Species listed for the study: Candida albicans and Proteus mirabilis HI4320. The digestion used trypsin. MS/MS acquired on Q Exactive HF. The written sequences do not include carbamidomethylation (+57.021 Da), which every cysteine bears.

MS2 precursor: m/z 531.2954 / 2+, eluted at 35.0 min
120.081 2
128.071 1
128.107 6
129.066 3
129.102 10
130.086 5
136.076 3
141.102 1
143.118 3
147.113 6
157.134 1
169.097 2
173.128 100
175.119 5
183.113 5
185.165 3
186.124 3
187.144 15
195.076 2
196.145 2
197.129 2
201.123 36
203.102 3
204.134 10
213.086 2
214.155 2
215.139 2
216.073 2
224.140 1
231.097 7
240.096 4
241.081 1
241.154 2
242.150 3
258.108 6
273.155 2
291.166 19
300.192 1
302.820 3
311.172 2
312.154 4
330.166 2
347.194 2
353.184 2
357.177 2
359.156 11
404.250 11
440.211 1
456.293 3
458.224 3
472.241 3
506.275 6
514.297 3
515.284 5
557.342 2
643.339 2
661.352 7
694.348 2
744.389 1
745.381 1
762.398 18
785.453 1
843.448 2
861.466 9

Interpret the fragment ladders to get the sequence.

A neutral mass of 1060.576 Da follows from the precursor at m/z 531.2954 with charge 2+.

Reading from the C-terminal end, the y series starts at water plus a proton (19.018):
y1 147.113: +128.095 = K
y2 204.134: +57.021 = G
y3 291.166: +87.032 = S
y4 404.250: +113.084 = L/I
y6 661.352: +257.102 = a gap that could be A + W, or C(+57.02) + P, or E + Q
y7 762.398: +101.046 = T
y8 861.466: +99.068 = V
Subtracting the last y ion from MH+: 200.12 = a gap that could be L/I + S, or T + V

Series: b; read from: N-terminus; start: a proton (1.007):
b2 201.123: +200.116 = a gap that could be L/I + S, or T + V
b3 300.192: +99.069 = V

Together the steps give (200.116 Da)VT(257.102 Da)LSGK, with each open stretch written as its mass. Any L could be I.

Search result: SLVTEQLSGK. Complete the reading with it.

200.116: SL, 200.116 by calculation
257.102: EQ, 257.101 by calculation
Whole peptide: calculated 1060.576 Da, measured 1060.576.

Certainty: 99%
Fragment matches: 129.102 [y1-H2O], 130.086 [y1-NH3], 147.113 [y1], 173.128 [a2], 183.113 [b2-H2O], 186.124 [y2-H2O], 201.123 [b2], 203.102 [internal-TE-CO], 204.134 [y2], 213.086 [internal-TE-H2O], 214.155 [internal-QL-CO], 231.097 [internal-TE], 240.096 [internal-EQ-H2O], 242.150 [internal-QL], 258.108 [internal-EQ], 273.155 [y3-H2O], 291.166 [y3], 300.192 [b3], 312.154 [internal-VTE-H2O], 330.166 [internal-VTE], 359.156 [internal-TEQ], 404.250 [y4], 458.224 [internal-VTEQ], 472.241 [internal-TEQL], 514.297 [y5-H2O], 515.284 [y5-NH3], 643.339 [y6-H2O], 661.352 [y6], 744.389 [y7-H2O], 762.398 [y7], 861.466 [y8]